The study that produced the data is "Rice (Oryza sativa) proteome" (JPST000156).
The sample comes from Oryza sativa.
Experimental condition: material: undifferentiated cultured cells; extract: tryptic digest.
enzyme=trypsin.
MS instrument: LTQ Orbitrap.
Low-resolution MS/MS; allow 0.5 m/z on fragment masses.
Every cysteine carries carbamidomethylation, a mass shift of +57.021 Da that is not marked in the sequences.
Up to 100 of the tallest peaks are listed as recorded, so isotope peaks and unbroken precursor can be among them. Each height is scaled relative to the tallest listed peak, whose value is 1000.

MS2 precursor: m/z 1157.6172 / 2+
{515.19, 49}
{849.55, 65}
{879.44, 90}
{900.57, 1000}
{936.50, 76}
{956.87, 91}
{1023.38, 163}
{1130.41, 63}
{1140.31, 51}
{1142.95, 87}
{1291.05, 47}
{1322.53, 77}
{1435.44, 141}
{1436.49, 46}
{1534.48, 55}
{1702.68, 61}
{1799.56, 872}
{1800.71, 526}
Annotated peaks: 849.55 (y8); 936.50 (y9 +S); 1023.38 (y10 +S); 1322.53 (y13 +EAV); 1435.44 (y14 +I); 1534.48 (y15 +V); 1702.68 (y17 +PA); 1799.56 (y18 +P); 900.57 (y18++); 956.87 (y19++ +I); 515.19 (b5); 879.44 (b9); 1436.49 (y14 iso1); 1800.71 (y18 iso1)
Match: TGQDIPPAVIEAVSSFTNLAGVK, high
Elemental formula: C103H168N26O34 | Calculated mass: 2313.2216 Da | Error: -0.8 ppm | Matched intensity: 93% | Cleavages seen: 9 of 22 | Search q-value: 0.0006 | Observed mass: 2313.220 Da